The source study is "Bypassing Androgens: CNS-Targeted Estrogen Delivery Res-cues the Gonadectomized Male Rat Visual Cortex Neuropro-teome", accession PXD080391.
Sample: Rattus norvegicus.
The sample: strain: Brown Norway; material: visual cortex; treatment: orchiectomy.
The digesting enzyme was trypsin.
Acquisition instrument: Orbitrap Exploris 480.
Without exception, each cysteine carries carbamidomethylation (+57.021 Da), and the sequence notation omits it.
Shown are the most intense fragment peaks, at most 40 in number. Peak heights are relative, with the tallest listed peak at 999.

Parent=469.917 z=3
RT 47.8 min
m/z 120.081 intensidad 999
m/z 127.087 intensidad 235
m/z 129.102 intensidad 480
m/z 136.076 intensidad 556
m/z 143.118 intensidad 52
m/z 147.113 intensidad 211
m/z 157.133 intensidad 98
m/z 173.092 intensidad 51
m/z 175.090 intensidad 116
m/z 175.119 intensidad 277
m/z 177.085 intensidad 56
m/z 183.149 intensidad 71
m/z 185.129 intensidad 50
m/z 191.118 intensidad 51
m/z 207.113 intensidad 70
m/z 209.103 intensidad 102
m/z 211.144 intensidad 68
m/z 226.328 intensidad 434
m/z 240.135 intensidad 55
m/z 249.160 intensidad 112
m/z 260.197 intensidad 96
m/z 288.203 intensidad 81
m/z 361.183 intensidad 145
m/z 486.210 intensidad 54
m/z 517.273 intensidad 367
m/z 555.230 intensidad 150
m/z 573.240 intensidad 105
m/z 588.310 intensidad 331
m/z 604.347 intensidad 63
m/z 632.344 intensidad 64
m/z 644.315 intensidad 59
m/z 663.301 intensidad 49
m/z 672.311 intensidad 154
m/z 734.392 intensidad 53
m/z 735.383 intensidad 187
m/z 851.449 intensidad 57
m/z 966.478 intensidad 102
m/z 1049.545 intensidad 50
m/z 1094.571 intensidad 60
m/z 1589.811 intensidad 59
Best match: LAEKDLDEAYLK
Certainty: high, 99%
Competing matches: -
PTMs: none
Elemental formula: C63H102N14O22
Intensity explained: 27%
Bond coverage: 6 of 11
From protein: Shisa family member 7 (Shisa7, D3ZPJ0)
Residues: 345-356
Species: Rattus norvegicus
Observed mass: 1406.729 Da
Order taken from the database: L1-A2, L6-Y10
Fragment matches:
- y1, 147.113
- y2, 260.197
- y7, 851.449
- y8, 966.478
- y9, 1094.571
- b2, 185.129
- y1-H2O, 129.102
- a2, 157.133
- imm(Y), 136.076